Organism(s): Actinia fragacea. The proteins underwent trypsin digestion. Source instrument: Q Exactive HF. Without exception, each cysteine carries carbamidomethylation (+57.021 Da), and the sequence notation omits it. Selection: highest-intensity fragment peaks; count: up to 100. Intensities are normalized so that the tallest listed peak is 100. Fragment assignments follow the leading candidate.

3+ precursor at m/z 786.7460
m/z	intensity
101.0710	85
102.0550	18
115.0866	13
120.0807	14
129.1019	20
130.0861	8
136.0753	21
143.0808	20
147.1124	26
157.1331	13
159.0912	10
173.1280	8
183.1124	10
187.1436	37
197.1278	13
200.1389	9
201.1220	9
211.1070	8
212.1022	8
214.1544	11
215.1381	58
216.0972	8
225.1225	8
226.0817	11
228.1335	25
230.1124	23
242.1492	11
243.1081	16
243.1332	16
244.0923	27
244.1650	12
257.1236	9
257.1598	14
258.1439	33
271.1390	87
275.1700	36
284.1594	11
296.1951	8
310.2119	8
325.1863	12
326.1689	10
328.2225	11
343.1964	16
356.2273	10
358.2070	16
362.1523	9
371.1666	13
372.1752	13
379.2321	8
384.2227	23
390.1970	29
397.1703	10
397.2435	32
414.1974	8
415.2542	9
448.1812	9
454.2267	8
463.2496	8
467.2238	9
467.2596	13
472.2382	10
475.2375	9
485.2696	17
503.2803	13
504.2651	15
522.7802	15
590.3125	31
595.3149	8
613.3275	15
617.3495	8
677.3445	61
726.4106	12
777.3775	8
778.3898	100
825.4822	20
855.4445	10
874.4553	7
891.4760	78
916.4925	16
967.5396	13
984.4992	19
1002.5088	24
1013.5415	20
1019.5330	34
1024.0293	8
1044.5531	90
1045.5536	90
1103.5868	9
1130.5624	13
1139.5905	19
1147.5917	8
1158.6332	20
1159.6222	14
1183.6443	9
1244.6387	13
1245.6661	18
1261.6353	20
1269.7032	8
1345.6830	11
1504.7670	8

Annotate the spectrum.
101.07  imm(Q)
102.06  imm(E)
115.09  a2
129.10  y1-H2O
130.09  y1-NH3
143.08  b2
147.11  y1
173.13  internal-SL-CO
183.11  internal-SL-H2O
187.14  internal-IT-CO
197.13  internal-IT-H2O
201.12  internal-SL
212.10  internal-TQ-H2O
214.15  internal-QI-CO
215.14  internal-IT
216.10  internal-DQ-CO
225.12  internal-LE-H2O
230.11  internal-TQ
242.15  internal-QI
243.11  internal-NQ
243.13  internal-LE
244.09  internal-DQ
257.12  internal-QQ
257.16  y2-H2O
258.14  y2-NH3
271.14  b3
275.17  y2
325.19  internal-QIT-H2O
343.20  internal-QIT
356.23  a4
371.17  internal-NQQ
372.18  internal-LEE
384.22  b4
390.20  y3
467.26  b5-H2O
472.24  internal-TQLE
485.27  b5
503.28  y4
590.31  y5
595.31  b6-H2O
613.33  b6
677.34  y6
726.41  b7
778.39  y7
874.46  y8-NH3
891.48  y8
984.50  b9
1002.51  y9-NH3
1019.53  y9
1130.56  y10-NH3
1147.59  y10
1261.64  y11

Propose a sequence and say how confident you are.
1) AAQITQLEELNQQLTSSLDQK | 0.99
Likely also present: LNGELEDALIDLEK, 2+, precursor 786.41. Ions: b2 228.13, b4 414.20, y4 504.27, y5 617.35, y8 916.49